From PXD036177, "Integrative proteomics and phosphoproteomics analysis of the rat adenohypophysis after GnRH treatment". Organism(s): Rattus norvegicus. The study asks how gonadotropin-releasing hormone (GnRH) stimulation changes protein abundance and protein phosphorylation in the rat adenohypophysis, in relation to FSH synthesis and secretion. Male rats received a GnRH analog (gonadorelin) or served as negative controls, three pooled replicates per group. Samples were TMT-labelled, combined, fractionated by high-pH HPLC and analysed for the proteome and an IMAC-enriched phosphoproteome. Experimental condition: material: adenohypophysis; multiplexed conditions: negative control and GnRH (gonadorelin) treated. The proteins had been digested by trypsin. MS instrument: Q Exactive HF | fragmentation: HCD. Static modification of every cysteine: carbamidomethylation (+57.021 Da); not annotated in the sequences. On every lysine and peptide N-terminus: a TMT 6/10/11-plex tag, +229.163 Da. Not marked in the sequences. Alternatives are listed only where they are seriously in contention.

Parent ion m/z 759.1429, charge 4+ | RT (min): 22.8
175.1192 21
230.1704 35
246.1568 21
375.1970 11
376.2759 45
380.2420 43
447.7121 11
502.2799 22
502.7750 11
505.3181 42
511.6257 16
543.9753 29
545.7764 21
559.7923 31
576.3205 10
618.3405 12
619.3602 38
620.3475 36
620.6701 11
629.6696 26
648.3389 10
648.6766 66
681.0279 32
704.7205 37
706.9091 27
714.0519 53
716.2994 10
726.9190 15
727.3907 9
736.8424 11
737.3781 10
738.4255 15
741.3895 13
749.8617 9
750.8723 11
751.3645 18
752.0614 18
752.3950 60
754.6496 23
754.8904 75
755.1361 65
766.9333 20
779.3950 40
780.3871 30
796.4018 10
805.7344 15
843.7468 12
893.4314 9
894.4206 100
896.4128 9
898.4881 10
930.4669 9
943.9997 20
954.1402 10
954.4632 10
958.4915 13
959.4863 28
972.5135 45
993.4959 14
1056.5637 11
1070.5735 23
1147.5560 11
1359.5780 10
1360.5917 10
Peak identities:
* 376.28 = y_1
* 505.32 = y_2
* 619.36 = y_3
* 779.40 = y_4
* 894.42 = y_5
* 447.71 = y_5^2+
* 993.50 = y_6
* 545.78 = y_7^2+
* 1147.56 = y_8
* 751.36 = y_11^2+
* 958.49 = y_13^2+
* 380.24 = b_3^2+
* 502.28 = b_5^2+
* 559.79 = b_6^2+
* 738.43 = b_7^2+
* 766.93 = b_8^2+
* 511.63 = b_8^3+
* 543.98 = b_9^3+
* 576.32 = b_10^3+
* 944.00 = b_11^2+
* 629.67 = b_11^3+
* 972.51 = b_12^2+
* 648.68 = b_12^3+
* 681.03 = b_13^3+
* 1070.57 = b_14^2+
* 714.05 = b_14^3+
* 752.40 = b_15^3+
* 805.73 = b_16^3+
* 843.75 = b_17^3+
* 754.65 = p-H2O^4+
* 754.89 = p-NH3^4+
* 230.17 = cleaved tag
* 755.14 = p-NH3^4+ iso1
Possible peptides:
1. KGDEDDKGPPCGPVN(deam)CNEK (55%)
2. KGDEDDKGPPCGPVNCN(deam)EK (40%)
Protein: Proteasome activator complex subunit 1 (Psme1, Q63797); Location: 91-109; Species: Rattus norvegicus; Measured neutral mass: 3032.542 Da